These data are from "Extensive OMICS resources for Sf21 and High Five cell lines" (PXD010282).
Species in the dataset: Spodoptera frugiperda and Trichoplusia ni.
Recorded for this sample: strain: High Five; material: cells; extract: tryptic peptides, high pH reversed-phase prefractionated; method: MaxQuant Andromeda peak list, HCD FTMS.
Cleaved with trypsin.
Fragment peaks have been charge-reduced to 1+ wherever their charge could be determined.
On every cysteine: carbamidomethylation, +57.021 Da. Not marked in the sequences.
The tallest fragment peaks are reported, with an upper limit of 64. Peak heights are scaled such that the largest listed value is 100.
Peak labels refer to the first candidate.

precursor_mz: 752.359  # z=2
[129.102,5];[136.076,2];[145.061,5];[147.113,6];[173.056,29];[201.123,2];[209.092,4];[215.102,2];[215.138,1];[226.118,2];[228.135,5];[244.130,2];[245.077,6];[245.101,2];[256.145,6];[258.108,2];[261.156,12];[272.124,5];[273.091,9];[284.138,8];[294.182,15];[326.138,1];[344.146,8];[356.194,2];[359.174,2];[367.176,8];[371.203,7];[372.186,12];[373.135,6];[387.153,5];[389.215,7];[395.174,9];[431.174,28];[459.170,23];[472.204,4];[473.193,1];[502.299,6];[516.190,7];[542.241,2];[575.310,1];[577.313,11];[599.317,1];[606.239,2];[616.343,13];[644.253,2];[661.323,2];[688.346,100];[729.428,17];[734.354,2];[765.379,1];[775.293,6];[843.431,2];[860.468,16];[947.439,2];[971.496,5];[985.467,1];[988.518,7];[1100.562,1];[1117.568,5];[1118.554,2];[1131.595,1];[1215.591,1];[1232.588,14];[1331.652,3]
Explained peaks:
m/z 147.113: y1 +K
m/z 261.156: y2 +N
m/z 389.215: y3 +Q
m/z 502.299: y4 +I
m/z 616.343: y5 +N
m/z 729.428: y6 +L
m/z 860.468: y7 +M
m/z 988.518: y8 +Q
m/z 1117.568: y9 +E
m/z 1232.588: y10 +D
m/z 1331.652: y11 +V
m/z 173.056: b1 +[Carbamyl]-E
m/z 272.124: b2 +V
m/z 387.153: b3 +D
m/z 516.190: b4 +E
m/z 644.253: b5 +Q
m/z 775.293: b6 +M
m/z 129.102: y1-H2O
m/z 371.203: y3-H2O
m/z 372.186: y3-NH3
m/z 599.317: y5-NH3
m/z 971.496: y8-NH3
m/z 145.061: a1
m/z 244.130: a2
m/z 344.146: internal VDE
m/z 356.194: internal NIQ
m/z 359.174: internal MLN
m/z 373.135: internal DEQ
m/z 472.204: internal VDEQ
Match: [Carbamyl]-EVDEQMLNIQNK (strong)
Theoretical neutral mass: 1502.7035 Da
Cleavages seen: 11 of 11
Order not shown by the fragments: none